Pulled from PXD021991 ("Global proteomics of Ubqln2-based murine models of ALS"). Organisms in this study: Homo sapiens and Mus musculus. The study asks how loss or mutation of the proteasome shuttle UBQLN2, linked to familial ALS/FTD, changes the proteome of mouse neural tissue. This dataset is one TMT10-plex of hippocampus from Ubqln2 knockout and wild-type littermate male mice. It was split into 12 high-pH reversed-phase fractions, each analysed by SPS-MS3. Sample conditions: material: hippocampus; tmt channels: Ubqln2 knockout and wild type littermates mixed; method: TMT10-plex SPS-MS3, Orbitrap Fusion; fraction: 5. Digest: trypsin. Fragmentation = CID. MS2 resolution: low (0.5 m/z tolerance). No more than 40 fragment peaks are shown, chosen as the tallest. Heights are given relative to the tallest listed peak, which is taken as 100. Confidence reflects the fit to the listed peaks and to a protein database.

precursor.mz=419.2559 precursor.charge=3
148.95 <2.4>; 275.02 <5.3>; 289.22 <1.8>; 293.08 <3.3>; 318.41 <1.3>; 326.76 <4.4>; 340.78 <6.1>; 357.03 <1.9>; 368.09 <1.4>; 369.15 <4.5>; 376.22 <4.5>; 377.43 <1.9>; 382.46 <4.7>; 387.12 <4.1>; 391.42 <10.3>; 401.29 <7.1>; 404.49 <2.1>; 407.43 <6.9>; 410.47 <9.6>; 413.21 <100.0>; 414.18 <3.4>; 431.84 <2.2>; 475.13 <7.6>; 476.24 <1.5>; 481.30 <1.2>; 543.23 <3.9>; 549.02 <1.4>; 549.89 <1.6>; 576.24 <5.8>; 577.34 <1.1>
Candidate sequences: {"(tmt)-ANQHTVK(tmt)": "85%", "other": "15%"}
Mods: a TMT 6/10/11-plex tag on the N-terminus and a TMT 6/10/11-plex tag on K7; Formula: C49[13C]8H96N14[15N]2O15; Calculated monoisotopic mass: 1254.7450 Da; Precursor error: +0.7 ppm; Bonds covered: 4 of 6; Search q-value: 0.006; Source protein: Y+L amino acid transporter 2 (Slc7a6, Q8BGK6); Organism: Mus musculus
Fragment assignments: 340.78 -> b4^2, 376.22 -> y1, 387.12 -> a2, 391.42 -> b5^2, 413.21 -> prec-18^3, 475.13 -> y2, 476.24 -> y2 isotope, 543.23 -> b3, 576.24 -> y3, 577.34 -> y3 isotope